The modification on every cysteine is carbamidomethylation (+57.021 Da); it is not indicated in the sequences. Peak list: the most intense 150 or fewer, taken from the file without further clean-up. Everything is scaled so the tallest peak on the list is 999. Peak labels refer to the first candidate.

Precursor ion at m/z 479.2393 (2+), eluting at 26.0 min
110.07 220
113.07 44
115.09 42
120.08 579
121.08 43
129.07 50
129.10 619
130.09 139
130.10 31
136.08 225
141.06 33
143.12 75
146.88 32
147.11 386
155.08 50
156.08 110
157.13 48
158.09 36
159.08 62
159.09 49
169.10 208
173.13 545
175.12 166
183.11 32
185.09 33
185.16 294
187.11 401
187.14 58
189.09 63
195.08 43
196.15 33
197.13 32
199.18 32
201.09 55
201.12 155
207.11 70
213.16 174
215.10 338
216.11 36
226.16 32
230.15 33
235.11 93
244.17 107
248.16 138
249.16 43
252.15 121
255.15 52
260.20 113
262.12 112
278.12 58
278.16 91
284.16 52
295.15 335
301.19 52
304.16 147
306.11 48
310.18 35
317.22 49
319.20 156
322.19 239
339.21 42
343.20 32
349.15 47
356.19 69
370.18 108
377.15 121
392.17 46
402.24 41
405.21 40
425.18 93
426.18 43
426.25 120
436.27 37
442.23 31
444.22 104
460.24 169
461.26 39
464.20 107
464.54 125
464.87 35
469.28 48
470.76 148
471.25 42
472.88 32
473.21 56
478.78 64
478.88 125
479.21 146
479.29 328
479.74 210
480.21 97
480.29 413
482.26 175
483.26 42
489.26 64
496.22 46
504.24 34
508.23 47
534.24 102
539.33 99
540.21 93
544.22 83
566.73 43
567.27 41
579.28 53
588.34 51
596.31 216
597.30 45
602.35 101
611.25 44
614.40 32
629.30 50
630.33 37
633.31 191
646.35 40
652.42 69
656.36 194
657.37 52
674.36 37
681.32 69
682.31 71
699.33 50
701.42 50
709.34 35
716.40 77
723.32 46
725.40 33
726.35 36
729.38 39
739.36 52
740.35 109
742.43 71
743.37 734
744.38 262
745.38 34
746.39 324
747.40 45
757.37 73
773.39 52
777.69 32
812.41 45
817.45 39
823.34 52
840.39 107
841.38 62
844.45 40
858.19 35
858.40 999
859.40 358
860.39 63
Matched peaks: y1 147.11 | y2 248.16 | y3 319.20 | y4 482.26 | y5 596.31 | y6 743.37 | y7 858.40 | b2 215.10 | y1-H2O 129.10 | y1-NH3 130.09 | y2-H2O 230.15 | y3-H2O 301.19 | y5-NH3 579.28 | y6-NH3 726.35 | y7-H2O 840.39 | y7-NH3 841.38 | a2 187.11 | NYA internal 349.15 | DFN internal 377.15 | FNY internal 425.18 | FNYA internal 496.22 | DFNY internal 540.21 | immonium F 120.08 | immonium Y 136.08 | immonium F isotope 121.08 | y1-H2O isotope 130.10 | b2 isotope 216.11 | FNY internal isotope 426.18 | y4 isotope 483.26 | y6 isotope 744.38 | y6 2nd isotope 745.38 | y7 isotope 859.40
Possible peptides:
1. VDFNYATK - 99%
Modifications: none | Theoretical neutral mass: 956.4603 Da | Mass error: +3.9 ppm | Intensity explained: 39% | Bonds covered: 7 of 7 | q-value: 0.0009 | Source protein: Ataxin-2-like protein (Atxn2l, Q7TQH0) | Species: Mus musculus | Order taken from the database: none

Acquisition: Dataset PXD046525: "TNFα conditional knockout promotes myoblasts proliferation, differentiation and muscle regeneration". The sample under study is from Mus musculus. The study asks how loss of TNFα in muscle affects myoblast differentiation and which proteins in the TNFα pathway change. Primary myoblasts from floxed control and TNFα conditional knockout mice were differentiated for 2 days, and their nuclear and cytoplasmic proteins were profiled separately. Sample details: material: primary myoblasts; genotype: floxed control (Tnf flox); time: 2 days differentiation; extract: cytoplasmic protein fraction. Proteins were proteolysed with trypsin. MS2 spectra: HCD, acquired on Orbitrap Exploris 480.